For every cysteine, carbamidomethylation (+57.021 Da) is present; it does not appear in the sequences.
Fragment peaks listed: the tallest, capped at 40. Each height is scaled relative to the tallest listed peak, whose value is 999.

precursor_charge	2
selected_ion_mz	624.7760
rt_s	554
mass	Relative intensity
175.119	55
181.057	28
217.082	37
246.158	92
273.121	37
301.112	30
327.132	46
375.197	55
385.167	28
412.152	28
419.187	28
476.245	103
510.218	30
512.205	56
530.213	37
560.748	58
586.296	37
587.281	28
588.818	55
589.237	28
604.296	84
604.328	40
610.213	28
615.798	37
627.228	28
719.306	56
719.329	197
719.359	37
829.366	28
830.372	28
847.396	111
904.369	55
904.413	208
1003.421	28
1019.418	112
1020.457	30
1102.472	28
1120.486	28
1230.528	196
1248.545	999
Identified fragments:
175.12: y1 +R
246.16: y2 +A
375.20: y3 +E
476.25: y4 +T
604.30: y5 +Q
719.33: y6 +D
847.40: y7 +Q
904.41: y8 +G
1019.42: y9 +D
510.22: y9(2+)
1120.49: y10 +T
560.75: y10(2+)
589.24: y11(2+) +G
530.21: b6
1003.42: b10
586.30: y5-H2O
587.28: y5-NH3
829.37: y7-H2O
830.37: y7-NH3
1102.47: y10-H2O
327.13: b4-H2O
512.21: b6-H2O
627.23: b7-H2O
1248.55: parent
217.08: TD internal
301.11: DGQ internal
Best match: AGTDGQDQTEAR (confidence 0.99)
Elemental formula: C47H77N17O23
Precursor mass error: -0.3 ppm
Matched intensity: 79%
Neutral mass: 1247.537 Da

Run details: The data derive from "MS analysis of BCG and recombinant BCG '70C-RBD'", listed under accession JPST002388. Sample conditions: organism: Mycobacterium bovis BCG; medium: Sauton medium; extract: SDS-PAGE gel band, in-gel trypsin digest. Digested with trypsin. Instrument used: TripleTOF 5600.